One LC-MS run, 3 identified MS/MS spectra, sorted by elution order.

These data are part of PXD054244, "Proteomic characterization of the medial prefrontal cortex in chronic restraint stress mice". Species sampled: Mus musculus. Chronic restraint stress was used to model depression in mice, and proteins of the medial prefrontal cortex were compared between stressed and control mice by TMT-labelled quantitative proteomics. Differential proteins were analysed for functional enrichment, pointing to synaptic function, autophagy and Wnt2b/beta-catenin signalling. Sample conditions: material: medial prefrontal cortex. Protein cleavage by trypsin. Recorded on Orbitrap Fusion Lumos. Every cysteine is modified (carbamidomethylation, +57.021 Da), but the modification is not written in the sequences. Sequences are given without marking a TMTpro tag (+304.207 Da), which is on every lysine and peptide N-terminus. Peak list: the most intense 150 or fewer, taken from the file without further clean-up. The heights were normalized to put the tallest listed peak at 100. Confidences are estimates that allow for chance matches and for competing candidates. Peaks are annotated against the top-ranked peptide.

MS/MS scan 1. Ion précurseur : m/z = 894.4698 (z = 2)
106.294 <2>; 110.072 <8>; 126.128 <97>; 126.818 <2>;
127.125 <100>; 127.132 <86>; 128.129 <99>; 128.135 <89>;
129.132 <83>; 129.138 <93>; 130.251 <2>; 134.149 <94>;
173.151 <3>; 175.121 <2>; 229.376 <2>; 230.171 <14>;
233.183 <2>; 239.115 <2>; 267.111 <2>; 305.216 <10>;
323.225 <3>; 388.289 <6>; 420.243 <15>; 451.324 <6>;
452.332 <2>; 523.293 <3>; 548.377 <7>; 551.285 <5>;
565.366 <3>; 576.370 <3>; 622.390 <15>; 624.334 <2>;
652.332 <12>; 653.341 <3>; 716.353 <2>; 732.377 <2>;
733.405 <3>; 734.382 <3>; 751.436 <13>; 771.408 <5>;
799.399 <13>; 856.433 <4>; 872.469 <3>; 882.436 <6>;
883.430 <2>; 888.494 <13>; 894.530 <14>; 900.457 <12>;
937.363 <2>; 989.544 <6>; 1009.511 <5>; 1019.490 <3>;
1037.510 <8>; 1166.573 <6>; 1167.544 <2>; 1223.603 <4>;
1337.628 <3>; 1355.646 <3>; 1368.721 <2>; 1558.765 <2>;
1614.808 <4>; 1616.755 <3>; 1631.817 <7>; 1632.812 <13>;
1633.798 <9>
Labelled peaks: y1 +K (451.324) | y2 +N (565.366) | y3 +G (622.390) | y4 +E (751.436) | y5 +H (888.494) | y6 +T (989.544) | y9 +MTF (1368.721) | b1 +D (420.243) | b2 +M (551.285) | b3 +T (652.332) | b4 +F (799.399) | b5 +T (900.457) | b6 +H (1037.510) | b7 +E (1166.573) | b8 +G (1223.603) | b9 +N (1337.628) | b5-H2O (882.436) | b6-H2O (1019.490) | a2 (523.293) | a3 (624.334) | a4 (771.408) | internal TH (239.115) | internal HE (267.111) | immonium H (110.072) | intact tag (305.216) | reporter ion (126.128) | reporter ion (127.125) | reporter ion (127.132) | reporter ion (128.129) | reporter ion (128.135) | reporter ion (129.132) | reporter ion (129.138) | reporter ion (134.149) | y1 M+1 (452.332) | b3 M+1 (653.341)
Top hit: DMTFTHEGNK - 99%
Modified residues: only the fixed ones | Explained intensity: 88%

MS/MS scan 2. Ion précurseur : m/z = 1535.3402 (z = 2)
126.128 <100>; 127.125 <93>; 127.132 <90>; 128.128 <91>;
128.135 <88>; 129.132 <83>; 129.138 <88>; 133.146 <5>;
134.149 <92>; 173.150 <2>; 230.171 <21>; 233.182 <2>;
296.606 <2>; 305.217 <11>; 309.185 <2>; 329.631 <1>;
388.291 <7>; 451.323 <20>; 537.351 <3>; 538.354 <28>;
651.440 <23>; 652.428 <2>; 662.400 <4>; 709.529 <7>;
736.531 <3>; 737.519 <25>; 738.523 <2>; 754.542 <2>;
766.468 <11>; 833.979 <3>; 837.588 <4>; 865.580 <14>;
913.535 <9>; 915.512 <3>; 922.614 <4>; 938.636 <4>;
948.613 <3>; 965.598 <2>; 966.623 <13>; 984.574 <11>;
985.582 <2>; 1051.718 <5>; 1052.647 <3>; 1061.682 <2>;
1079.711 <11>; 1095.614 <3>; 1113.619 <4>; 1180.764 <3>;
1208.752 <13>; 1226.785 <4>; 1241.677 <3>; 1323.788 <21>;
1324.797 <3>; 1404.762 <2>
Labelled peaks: y1 +K (451.323) | y2 +S (538.354) | y3 +I (651.440) | y4 +D (766.468) | y5 +F (913.535) | y6 +A (984.574) | y7 +E (1113.619) | y8 +Q (1241.677) | b1 +K (737.519) | b2 +Q (865.580) | b3 +T (966.623) | b4 +I (1079.711) | b5 +E (1208.752) | y7-H2O (1095.614) | b3-H2O (948.613) | a1 (709.529) | a2 (837.588) | a3 (938.636) | a4 (1051.718) | a5 (1180.764) | intact tag (305.217) | reporter ion (126.128) | reporter ion (127.125) | reporter ion (127.132) | reporter ion (128.128) | reporter ion (128.135) | reporter ion (129.132) | reporter ion (129.138) | reporter ion (133.146) | reporter ion (134.149) | b1 M+1 (738.523) | y6 M+1 (985.582)
Top hit: KQTIENSQGAYQEAFDISK - 99%
Modified residues: only the fixed ones | Explained intensity: 91%

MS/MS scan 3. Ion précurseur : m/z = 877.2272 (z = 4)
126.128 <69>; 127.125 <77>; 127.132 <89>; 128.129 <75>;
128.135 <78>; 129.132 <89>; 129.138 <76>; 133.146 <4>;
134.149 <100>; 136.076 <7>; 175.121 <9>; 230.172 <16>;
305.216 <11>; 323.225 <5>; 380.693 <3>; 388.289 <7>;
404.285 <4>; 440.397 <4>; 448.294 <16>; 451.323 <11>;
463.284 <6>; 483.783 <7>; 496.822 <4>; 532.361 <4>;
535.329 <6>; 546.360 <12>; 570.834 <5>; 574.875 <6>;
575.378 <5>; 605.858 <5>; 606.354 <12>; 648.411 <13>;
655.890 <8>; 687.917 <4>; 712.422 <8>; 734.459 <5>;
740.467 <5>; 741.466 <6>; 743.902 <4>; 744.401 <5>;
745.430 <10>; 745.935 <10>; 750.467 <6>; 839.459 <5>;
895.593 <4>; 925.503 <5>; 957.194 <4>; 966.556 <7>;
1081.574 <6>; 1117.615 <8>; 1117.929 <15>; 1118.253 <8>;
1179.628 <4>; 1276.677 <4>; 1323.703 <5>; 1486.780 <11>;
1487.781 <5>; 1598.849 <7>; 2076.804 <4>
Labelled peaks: y1 +R (175.121) | y5 (966.556) | y5++ (483.783) | y6 +D (1081.574) | y8 +EL (1323.703) | y9 +Y (1486.780) | y9++ (743.902) | b2 +SA (463.284) | b3 +K (895.593) | b3++ (448.294) | b4++ +P (496.822) | b5++ +V (546.360) | b6++ +G (574.875) | b8++ +PE (687.917) | b9++ +D (745.430) | b11++ +MG (839.459) | b13++ +AT (925.503) | immonium Y (136.076) | intact tag (305.216) | reporter ion (126.128) | reporter ion (127.125) | reporter ion (127.132) | reporter ion (128.129) | reporter ion (128.135) | reporter ion (129.132) | reporter ion (129.138) | reporter ion (133.146) | reporter ion (134.149) | b6++ M+1 (575.378) | y9++ M+1 (744.401) | b9++ M+1 (745.935) | y9 M+1 (1487.781)
Top hit: SAKPVGPEDMGATAVYELDTEKER - 99%
Modified residues: only the fixed ones | Explained intensity: 82%